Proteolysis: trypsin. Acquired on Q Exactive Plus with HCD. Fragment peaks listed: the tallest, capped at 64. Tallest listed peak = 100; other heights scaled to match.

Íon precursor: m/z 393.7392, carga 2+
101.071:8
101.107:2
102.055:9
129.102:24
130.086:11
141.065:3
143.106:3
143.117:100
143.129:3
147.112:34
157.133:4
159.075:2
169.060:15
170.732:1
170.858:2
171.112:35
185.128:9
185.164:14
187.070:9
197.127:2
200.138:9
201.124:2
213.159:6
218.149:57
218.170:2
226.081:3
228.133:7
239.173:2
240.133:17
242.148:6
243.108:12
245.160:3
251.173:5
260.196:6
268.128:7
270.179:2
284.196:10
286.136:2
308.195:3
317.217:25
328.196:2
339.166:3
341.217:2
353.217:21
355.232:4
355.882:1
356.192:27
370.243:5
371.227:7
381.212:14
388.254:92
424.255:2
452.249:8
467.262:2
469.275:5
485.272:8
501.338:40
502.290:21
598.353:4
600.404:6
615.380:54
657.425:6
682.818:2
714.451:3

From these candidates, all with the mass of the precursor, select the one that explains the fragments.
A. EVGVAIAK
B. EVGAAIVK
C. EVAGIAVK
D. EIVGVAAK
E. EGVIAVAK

E: EGVIAVAK.

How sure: confident, 99%
Peak identities: 143.117 = internal AV-CO, 388.254 = y4, 218.149 = y2, 501.338 = y5, 171.112 = internal AV, 147.112 = y1, 317.217 = y3, 129.102 = y1-H2O, 169.060 = b2-H2O, 185.164 = internal VI-CO, 381.212 = b4-H2O, 130.086 = y1-NH3, 284.196 = internal VIA, 185.128 = internal IA, 102.055 = a1, 187.070 = b2, 200.138 = y2-H2O, 452.249 = b5-H2O, 268.128 = b3-H2O, 371.227 = y4-NH3, 242.148 = internal AVA, 213.159 = internal VI, 657.425 = y7, 600.404 = y6, 251.173 = y5^2, 370.243 = y4-H2O, 157.133 = internal IA-CO, 355.232 = internal IAVA, 201.124 = y2-NH3, 101.107 = immonium K, 159.075 = a2, 341.217 = internal GVIA, 286.136 = b3, 270.179 = internal GVI